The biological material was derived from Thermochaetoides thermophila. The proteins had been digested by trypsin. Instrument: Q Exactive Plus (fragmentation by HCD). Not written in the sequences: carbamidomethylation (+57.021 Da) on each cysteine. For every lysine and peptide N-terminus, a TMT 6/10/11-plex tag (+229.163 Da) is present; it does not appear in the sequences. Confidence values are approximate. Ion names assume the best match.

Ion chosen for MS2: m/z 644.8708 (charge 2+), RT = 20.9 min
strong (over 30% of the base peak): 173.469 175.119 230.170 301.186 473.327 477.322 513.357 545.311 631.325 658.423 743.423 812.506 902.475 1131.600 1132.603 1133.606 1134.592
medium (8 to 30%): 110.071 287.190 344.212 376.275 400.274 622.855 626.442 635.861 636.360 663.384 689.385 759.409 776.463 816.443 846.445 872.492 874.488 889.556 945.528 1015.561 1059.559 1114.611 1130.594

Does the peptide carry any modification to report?
No.

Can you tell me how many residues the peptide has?
Residue count: 10.

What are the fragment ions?
y1 +R: 175.119
y6: 658.423
y8 +TD: 874.488
y9 +A: 945.528
b1 +N: 344.212
b4 +ATD: 631.325
b7 +LTG: 902.475
b8 +L: 1015.561
b9 +V: 1114.611
p-18^2: 635.861
p-17^2: 636.360
cleaved tag: 230.170

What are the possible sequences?
* NATDLTGLVR | 99%
Another precursor seems to contribute: GIIIADTK/2 at m/z 644.91, with y1 376.275, b2 400.274, y2 477.322, b3 513.357, b4 626.442, y4 663.384, b6 812.506, y6 889.556